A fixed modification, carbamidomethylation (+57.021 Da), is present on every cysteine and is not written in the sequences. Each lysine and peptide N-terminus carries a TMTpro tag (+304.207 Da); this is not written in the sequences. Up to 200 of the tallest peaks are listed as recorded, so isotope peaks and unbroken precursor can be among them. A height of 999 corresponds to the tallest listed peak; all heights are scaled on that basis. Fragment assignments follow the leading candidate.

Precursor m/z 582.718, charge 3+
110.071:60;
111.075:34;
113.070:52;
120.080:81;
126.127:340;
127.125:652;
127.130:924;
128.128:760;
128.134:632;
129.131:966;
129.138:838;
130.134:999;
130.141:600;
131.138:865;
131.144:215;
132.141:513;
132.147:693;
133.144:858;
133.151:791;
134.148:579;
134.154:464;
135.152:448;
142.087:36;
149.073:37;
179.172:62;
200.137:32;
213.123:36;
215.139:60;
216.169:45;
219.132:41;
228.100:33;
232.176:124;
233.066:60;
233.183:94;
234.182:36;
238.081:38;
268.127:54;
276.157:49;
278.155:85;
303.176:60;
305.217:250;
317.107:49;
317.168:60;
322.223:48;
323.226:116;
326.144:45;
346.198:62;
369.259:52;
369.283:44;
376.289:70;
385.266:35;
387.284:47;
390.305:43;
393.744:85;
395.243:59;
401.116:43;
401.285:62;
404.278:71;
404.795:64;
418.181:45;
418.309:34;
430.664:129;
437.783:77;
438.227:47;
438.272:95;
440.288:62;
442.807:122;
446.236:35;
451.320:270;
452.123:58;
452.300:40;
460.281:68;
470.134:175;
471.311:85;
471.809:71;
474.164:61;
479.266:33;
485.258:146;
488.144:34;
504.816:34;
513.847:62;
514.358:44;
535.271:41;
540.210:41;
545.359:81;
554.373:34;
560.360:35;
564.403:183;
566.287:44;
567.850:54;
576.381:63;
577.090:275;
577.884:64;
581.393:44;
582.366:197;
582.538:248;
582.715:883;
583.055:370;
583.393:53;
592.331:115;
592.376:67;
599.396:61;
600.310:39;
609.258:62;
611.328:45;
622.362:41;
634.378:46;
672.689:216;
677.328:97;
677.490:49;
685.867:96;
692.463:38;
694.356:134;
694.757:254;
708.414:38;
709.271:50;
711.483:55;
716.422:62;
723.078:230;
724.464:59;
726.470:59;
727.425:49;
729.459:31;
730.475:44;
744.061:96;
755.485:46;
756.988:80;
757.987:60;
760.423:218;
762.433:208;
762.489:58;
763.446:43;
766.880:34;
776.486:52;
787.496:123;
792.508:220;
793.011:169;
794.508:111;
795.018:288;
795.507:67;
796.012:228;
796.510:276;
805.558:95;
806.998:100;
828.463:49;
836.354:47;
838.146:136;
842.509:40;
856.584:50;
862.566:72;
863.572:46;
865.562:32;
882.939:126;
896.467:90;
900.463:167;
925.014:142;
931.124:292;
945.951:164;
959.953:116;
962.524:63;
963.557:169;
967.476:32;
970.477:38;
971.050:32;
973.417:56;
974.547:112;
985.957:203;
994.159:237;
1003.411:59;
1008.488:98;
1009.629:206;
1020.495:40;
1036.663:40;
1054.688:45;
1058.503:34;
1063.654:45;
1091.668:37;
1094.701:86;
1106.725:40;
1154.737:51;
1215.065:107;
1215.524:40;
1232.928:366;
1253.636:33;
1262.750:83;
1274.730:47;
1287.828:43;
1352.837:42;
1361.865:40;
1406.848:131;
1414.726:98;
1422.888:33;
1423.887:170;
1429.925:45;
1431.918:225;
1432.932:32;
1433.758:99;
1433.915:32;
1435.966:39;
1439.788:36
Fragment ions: {"451.320": "y1 +K", "564.403": "y2 +L", "692.463": "y3 +Q", "805.558": "y4 +I", "862.566": "y5 +G", "1009.629": "y6 +F", "369.259": "b1++ +K", "471.311": "b3++ +FG", "1054.688": "b4 +I", "1036.663": "b4-H2O", "856.584": "a2", "582.715": "p+++", "120.080": "imm. F", "126.127": "tag reporter", "127.125": "tag reporter", "127.130": "tag reporter", "128.128": "tag reporter", "128.134": "tag reporter", "129.131": "tag reporter", "129.138": "tag reporter", "130.134": "tag reporter", "130.141": "tag reporter", "131.138": "tag reporter", "131.144": "tag reporter", "132.141": "tag reporter", "132.147": "tag reporter", "133.144": "tag reporter", "133.151": "tag reporter", "134.148": "tag reporter", "134.154": "tag reporter", "135.152": "tag reporter", "471.809": "b3++ isotope", "863.572": "y5 isotope"}
Sequence: KFGIQLK
Confidence in the match: 90%
Calculated mass: 1745.1385 Da; Protein's organism: Homo sapiens; Order not fixed by the main ion series: none

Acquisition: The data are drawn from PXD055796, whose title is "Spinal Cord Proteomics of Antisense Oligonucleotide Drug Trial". The biological material was derived from Homo sapiens. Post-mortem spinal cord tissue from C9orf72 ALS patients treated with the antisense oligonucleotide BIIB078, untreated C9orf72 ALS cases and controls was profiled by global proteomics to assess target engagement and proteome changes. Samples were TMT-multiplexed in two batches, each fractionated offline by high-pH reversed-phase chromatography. Conditions of this sample: run type: fraction series; material: spinal cord tissue; extract: high-pH reversed-phase peptide fraction; fraction: 57. Proteins were proteolysed with trypsin. Setup: Orbitrap Astral, HCD.